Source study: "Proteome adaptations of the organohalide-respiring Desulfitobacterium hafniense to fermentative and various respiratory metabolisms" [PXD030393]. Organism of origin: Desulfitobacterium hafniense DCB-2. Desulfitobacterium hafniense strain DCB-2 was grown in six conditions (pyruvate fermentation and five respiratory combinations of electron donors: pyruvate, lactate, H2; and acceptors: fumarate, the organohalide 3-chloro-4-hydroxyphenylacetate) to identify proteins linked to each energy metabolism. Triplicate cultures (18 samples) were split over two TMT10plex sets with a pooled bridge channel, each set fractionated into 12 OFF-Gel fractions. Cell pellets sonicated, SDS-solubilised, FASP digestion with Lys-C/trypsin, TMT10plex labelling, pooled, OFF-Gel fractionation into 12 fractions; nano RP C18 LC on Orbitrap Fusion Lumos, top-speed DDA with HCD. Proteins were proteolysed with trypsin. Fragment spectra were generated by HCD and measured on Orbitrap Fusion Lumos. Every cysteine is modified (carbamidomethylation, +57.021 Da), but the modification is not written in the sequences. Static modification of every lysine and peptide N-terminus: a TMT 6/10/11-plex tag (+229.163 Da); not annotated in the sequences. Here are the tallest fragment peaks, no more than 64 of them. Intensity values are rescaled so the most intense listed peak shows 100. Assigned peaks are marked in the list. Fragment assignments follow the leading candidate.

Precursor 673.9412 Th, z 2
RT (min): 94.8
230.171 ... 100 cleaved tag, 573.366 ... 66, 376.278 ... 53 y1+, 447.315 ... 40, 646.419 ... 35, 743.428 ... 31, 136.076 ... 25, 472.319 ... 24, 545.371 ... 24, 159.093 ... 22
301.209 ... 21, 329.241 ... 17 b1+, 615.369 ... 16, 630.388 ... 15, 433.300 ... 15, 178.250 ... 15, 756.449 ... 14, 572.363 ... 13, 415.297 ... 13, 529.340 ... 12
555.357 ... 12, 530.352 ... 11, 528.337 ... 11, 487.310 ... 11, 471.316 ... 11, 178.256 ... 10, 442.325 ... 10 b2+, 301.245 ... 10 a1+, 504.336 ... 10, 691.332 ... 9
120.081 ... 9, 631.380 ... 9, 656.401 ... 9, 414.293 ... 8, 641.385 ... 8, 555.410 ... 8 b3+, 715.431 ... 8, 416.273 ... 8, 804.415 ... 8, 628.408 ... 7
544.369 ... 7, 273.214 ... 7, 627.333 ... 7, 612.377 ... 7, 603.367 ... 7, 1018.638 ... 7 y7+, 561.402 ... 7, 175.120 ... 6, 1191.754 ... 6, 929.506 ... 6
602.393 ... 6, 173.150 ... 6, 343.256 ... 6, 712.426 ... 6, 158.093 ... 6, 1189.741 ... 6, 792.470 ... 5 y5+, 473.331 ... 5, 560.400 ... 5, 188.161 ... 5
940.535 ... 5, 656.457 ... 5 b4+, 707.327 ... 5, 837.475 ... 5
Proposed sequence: VLLTSIDK
Chance of being right: 55%
Alternative assignments: something unlisted (confidence 45%)
Observed mass: 1345.868 Da